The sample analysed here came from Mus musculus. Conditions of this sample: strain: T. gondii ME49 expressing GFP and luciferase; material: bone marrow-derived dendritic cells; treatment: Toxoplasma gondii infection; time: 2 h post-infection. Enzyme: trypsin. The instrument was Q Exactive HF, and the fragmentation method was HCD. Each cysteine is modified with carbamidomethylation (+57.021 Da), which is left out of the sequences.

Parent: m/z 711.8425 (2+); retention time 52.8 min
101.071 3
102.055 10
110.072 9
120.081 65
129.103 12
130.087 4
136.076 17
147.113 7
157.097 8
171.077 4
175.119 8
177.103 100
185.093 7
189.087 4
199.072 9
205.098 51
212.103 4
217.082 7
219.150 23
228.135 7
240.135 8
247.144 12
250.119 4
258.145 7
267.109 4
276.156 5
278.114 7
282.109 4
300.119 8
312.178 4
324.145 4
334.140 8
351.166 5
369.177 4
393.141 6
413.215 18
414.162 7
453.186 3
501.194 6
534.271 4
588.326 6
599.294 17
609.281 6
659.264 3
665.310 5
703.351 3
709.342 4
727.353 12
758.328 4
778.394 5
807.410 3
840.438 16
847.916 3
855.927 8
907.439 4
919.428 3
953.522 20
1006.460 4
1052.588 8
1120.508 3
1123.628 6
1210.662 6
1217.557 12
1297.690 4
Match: [Gln->pyro-Glu]-QKEFELMMQQK (prob. 0.99)
Modified residues: cyclisation to pyroglutamate on the N-terminus | Elemental formula: C62H99N15O19S2 | Calculated monoisotopic mass: 1421.6683 Da | Bonds covered: 7 of 10 | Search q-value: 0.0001 | Protein: Guanylate-binding protein 2 (Gbp2, Q9Z0E6) | Residues: 508-518 | Protein's organism: Mus musculus | Observed mass: 1421.670 Da | Order not shown by the fragments: Q1-K2, M8-Q10
Annotated peaks:
- 120.08: imm. F
- 129.10: y1-H2O
- 102.06: imm. E
- 240.14: b2
- 258.15: y2-NH3
- 147.11: y1
- 351.17: b3-H2O
- 778.39: y6
- 665.31: y5
- 369.18: b3
- 534.27: y4
- 907.44: y7
- 130.09: y1-NH3
- 101.07: imm. Q